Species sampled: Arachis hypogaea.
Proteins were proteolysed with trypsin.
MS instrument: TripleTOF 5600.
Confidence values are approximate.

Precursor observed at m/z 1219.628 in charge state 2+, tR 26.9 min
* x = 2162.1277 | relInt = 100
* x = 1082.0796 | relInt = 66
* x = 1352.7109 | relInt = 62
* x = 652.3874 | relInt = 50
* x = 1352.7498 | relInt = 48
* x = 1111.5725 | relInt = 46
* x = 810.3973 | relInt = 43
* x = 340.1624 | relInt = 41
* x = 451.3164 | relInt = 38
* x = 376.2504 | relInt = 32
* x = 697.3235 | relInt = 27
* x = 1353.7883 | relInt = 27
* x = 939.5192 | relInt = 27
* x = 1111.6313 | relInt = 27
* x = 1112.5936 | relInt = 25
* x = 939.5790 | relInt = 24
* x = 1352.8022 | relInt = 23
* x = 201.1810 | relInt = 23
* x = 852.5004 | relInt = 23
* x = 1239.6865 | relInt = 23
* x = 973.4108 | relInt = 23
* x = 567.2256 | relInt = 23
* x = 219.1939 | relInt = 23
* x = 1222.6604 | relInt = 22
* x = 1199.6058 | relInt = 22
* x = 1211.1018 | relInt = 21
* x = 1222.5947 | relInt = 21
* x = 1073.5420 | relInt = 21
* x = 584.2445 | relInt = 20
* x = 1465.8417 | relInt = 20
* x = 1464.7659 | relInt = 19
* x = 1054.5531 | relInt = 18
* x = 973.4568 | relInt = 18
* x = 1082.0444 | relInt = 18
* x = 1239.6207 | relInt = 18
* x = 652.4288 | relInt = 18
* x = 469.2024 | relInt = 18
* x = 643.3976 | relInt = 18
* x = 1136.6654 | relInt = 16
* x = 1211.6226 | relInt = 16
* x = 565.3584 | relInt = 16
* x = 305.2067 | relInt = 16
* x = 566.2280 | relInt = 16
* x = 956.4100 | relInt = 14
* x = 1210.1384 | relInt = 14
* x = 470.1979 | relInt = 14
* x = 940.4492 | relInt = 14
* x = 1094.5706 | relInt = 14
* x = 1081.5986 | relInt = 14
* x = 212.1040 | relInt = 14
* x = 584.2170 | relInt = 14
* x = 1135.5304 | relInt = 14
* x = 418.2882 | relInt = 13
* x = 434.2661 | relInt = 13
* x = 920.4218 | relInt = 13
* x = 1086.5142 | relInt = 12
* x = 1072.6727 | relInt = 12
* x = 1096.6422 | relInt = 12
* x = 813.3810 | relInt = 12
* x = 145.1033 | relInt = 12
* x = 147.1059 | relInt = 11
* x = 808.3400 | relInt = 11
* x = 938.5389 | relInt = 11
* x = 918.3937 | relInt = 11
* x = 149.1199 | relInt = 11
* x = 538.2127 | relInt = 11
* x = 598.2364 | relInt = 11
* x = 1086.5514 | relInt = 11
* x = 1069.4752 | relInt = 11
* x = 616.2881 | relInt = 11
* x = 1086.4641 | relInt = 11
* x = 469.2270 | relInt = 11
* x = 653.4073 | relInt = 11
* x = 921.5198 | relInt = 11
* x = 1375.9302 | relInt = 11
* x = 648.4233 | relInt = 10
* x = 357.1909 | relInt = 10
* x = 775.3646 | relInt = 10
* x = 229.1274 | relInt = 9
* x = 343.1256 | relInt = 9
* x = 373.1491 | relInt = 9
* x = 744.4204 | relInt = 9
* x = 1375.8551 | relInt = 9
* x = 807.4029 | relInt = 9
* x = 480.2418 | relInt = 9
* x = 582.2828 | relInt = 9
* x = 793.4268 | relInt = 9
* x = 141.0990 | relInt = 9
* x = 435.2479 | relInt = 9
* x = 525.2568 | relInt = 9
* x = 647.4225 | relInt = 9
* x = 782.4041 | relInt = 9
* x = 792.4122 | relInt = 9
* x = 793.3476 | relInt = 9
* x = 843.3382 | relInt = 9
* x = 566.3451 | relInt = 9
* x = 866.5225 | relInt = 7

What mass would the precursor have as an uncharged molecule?
From (m/z − 1.00728) × 2 we get 2437.241 Da.

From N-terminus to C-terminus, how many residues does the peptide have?
Residues: 19.

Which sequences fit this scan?
1. FEPNQEDLILQGDSSISNK(+304.21), probability 99%

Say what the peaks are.
451.3164 is y1; 565.3584 is y2; 652.3874 is y3; 852.5004 is y5; 1054.5531 is y7; 1111.5725 is y8; 1352.7498 is y10; 1465.8417 is y11; 2162.1277 is y17; 973.4108 is b8; 1086.5142 is b9; 1199.6058 is b10; 921.5198 is y6-H2O; 1094.5706 is y8-NH3; 470.1979 is b4-H2O; 956.4100 is b8-NH3; 1069.4752 is b9-NH3; 1211.1018 is precursor-NH3^2+; 340.1624 is int(PNQ); 469.2024 is int(EPNQ)